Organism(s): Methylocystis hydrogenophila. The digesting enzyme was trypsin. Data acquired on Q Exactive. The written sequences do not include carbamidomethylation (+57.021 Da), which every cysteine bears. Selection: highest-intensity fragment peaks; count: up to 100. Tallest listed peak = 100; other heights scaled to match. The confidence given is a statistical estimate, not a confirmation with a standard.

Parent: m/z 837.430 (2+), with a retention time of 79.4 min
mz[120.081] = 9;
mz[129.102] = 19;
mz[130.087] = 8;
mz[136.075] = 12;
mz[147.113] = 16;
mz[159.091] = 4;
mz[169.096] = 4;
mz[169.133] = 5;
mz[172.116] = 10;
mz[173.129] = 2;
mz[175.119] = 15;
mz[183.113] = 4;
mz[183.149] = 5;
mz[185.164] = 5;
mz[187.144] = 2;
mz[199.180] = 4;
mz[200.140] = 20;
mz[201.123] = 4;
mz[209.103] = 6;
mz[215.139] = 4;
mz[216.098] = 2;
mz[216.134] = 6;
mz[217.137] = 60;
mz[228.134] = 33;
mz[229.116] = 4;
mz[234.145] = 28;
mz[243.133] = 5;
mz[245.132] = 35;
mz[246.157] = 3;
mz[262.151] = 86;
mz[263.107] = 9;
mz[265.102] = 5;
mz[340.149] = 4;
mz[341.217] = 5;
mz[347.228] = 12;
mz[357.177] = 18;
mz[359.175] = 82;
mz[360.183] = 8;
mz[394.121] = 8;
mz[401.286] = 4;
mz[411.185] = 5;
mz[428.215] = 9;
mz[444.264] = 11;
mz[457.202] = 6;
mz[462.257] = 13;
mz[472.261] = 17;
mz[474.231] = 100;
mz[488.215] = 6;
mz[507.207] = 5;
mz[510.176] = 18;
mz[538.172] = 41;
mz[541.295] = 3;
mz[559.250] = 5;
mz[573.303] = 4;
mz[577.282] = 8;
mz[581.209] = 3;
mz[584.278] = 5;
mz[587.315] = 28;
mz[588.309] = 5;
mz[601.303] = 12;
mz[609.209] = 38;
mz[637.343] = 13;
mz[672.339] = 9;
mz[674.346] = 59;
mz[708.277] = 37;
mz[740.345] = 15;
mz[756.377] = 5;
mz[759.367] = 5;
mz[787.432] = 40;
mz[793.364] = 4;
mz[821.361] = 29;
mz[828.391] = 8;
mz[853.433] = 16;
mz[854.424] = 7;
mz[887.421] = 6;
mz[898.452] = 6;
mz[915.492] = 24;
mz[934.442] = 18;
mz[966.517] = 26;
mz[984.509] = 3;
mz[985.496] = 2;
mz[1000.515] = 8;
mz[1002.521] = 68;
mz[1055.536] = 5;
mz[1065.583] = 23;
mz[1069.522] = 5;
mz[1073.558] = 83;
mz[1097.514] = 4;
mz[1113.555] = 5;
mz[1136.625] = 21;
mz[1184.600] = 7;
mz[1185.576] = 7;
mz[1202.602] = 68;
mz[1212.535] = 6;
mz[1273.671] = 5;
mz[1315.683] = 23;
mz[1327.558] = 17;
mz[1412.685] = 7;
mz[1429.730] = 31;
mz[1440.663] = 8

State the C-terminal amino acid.
Arginine (R).

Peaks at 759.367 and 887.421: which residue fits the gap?
Gap of 128.054 observed, consistent with residue mass 128.059 for glutamine (Q).

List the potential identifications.
1. MINLEASQLSLPDSR	0.99

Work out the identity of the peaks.
mz,ion
474.231,y4
262.151,y2
1073.558,y10
359.175,b3
1202.602,y11
1002.521,y9
217.137,a2
674.346,y6
787.432,y7
245.132,b2
228.134,IN internal
1429.730,y13
587.315,y5
915.492,y8
1315.683,y12
200.140,IN-28 internal
357.177,NLE internal
472.261,b4
175.119,y1
601.303,b5
444.264,a4
428.215,NLEA internal
672.339,b6
1000.515,b9
1184.600,y11-18
1185.576,y11-17
457.202,y4-17
887.421,b8
243.133,LE internal
584.278,b5-17
341.217,INL internal
759.367,b7
573.303,a5
201.123,LS internal
183.113,LS-18 internal
215.139,LE-28 internal
984.509,y9-18
985.496,y9-17
173.129,LS-28 internal
216.098,SQ internal

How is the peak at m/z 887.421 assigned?
Ion b8 is the peak at m/z 887.421: the first 8 residues (MINLEASQ), charge 1+.